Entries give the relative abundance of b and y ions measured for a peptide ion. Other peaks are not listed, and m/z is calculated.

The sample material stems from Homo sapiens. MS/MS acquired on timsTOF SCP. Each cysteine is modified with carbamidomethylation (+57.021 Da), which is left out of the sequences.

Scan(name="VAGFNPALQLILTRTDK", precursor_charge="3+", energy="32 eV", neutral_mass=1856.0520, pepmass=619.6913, data=[(489.246, 58.2, "b5"), (684.914, 78.3, "y12++"), (733.420, 100.0, "y6"), (879.499, 15.5, "y16++"), (959.588, 33.3, "y8"), (1200.731, 51.2, "y10")])

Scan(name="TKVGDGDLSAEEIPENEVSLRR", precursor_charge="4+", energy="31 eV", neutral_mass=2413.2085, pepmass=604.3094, data=[(230.150, 59.2, "b2"), (329.218, 60.8, "b3"), (537.259, 92.3, "b11++"), (550.296, 89.2, "y9++"), (558.288, 82.3, "b6"), (606.838, 77.7, "y10++"), (671.360, 96.1, "y11++"), (673.315, 84.6, "b7"), (735.881, 66.9, "y12++"), (771.370, 94.6, "b15++"), (771.400, 100.0, "y13++"), (786.399, 45.4, "b8"), (814.916, 67.7, "y14++"), (873.431, 88.5, "b9"), (944.468, 34.6, "b10")])

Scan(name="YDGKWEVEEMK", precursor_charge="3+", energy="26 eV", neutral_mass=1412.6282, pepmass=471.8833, data=[(278.153, 50.0, "y2"), (279.098, 49.6, "b2"), (325.650, 22.5, "b5++"), (390.172, 51.3, "b6++"), (407.196, 47.1, "y3"), (464.214, 32.1, "b4"), (536.238, 45.4, "y4"), (539.766, 91.7, "y8++"), (568.276, 49.2, "y9++"), (625.790, 43.3, "y10++"), (635.307, 57.9, "y5"), (650.293, 28.8, "b5"), (764.349, 100.0, "y6"), (779.336, 7.9, "b6"), (878.404, 27.9, "b7"), (950.429, 77.9, "y7"), (1007.447, 21.3, "b8"), (1135.545, 23.3, "y9")])

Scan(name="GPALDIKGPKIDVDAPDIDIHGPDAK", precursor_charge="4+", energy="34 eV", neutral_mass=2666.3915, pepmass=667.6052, data=[(454.230, 41.7, "b5"), (487.251, 36.2, "y5"), (589.296, 45.4, "y11++"), (624.310, 54.0, "y6"), (624.815, 100.0, "y12++"), (852.421, 41.1, "y8"), (1177.585, 14.7, "y11")])

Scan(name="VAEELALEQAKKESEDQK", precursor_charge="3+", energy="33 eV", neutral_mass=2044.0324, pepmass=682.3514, data=[(275.171, 59.1, "y2"), (300.155, 39.2, "b3"), (390.198, 42.1, "y3"), (429.198, 42.7, "b4"), (432.209, 47.4, "y7++"), (496.256, 77.2, "y8++"), (542.282, 34.5, "b5"), (595.804, 52.1, "y10++"), (613.319, 57.9, "b6"), (660.326, 62.5, "y11++"), (716.868, 67.2, "y12++"), (726.403, 28.7, "b7"), (735.316, 42.1, "y6"), (752.386, 100.0, "y13++"), (808.928, 51.5, "y14++"), (873.449, 68.4, "y15++"), (885.941, 62.0, "b16++"), (937.971, 42.1, "y16++"), (949.971, 67.2, "b17++"), (973.489, 51.5, "y17++"), (991.505, 5.3, "y8")])

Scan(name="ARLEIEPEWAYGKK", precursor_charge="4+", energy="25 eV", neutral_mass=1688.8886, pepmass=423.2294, data=[(332.229, 61.0, "y3"), (341.230, 78.0, "b3"), (470.272, 100.0, "b4"), (489.756, 59.8, "y8++"), (495.293, 34.0, "y4"), (566.330, 56.0, "y5"), (583.356, 35.8, "b5"), (712.399, 70.5, "b6"), (752.409, 57.2, "y6"), (881.452, 34.0, "y7"), (978.504, 60.4, "y8")])

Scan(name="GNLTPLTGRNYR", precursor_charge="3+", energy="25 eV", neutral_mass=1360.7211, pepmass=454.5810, data=[(285.156, 29.0, "b3"), (333.178, 15.1, "y5++"), (383.701, 21.1, "y6++"), (386.203, 11.9, "b4"), (440.243, 22.6, "y7++"), (452.225, 1.6, "y3"), (488.770, 100.0, "y8++"), (539.294, 56.6, "y9++"), (594.312, 6.2, "b11++"), (595.836, 58.6, "y10++"), (596.340, 21.3, "b6"), (608.326, 7.5, "y4"), (665.348, 17.6, "y5"), (766.395, 7.6, "y6"), (879.480, 13.1, "y7")])

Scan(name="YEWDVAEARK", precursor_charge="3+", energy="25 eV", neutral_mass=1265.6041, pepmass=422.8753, data=[(287.669, 49.8, "y5++"), (293.113, 33.2, "b2"), (303.214, 30.0, "y2"), (337.203, 52.6, "y6++"), (374.251, 39.1, "y3"), (394.717, 48.6, "y7++"), (479.193, 23.3, "b3"), (487.756, 37.5, "y8++"), (503.294, 59.7, "y4"), (552.278, 46.6, "y9++"), (574.331, 100.0, "y5"), (594.219, 49.0, "b4"), (673.399, 58.1, "y6"), (788.426, 61.7, "y7")])

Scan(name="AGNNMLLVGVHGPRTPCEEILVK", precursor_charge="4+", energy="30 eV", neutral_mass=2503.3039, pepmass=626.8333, data=[(246.181, 36.0, "y2"), (357.152, 38.5, "b4"), (359.265, 95.7, "y3"), (472.349, 21.7, "y4"), (488.192, 37.3, "b5"), (601.276, 42.2, "b6"), (622.837, 100.0, "y10++"), (671.363, 60.9, "y11++"), (699.874, 99.4, "y12++"), (768.404, 50.9, "y13++"), (813.429, 42.2, "b8"), (846.448, 52.8, "y15++"), (895.983, 27.3, "y16++"), (952.467, 5.6, "b18++"), (952.525, 49.7, "y17++"), (1009.067, 68.3, "y18++"), (1074.587, 75.8, "y19++")])